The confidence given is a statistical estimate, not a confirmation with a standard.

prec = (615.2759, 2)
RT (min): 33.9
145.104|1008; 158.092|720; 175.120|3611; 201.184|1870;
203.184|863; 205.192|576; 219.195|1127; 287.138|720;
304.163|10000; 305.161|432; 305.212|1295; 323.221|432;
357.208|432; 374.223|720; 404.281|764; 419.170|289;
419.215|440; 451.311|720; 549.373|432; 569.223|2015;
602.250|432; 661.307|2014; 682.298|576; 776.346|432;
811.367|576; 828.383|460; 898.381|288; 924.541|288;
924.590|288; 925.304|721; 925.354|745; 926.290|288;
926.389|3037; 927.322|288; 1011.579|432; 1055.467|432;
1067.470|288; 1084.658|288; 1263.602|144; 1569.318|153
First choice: [iTRAQ8plex]-C[Methylthio]DLEDER [98%]
Calculated monoisotopic mass: 1228.5371 Da; Intensity explained: 50%; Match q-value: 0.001; Measured neutral mass: 1228.537 Da; Order not shown by the fragments: D2-E4
Peaks accounted for: 175.12 y1 | 304.16 y2 | 776.35 y6 | 811.37 b4 | 926.39 b5 | 158.09 y1-NH3 | 287.14 y2-NH3 | 305.21 cleaved tag

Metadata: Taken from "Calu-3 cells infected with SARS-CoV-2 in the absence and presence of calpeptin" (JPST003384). The sample was obtained from Homo sapiens. Recorded for this sample: strain: Calu-3; material: cells. Digested with trypsin. The instrument used was TripleTOF 5600.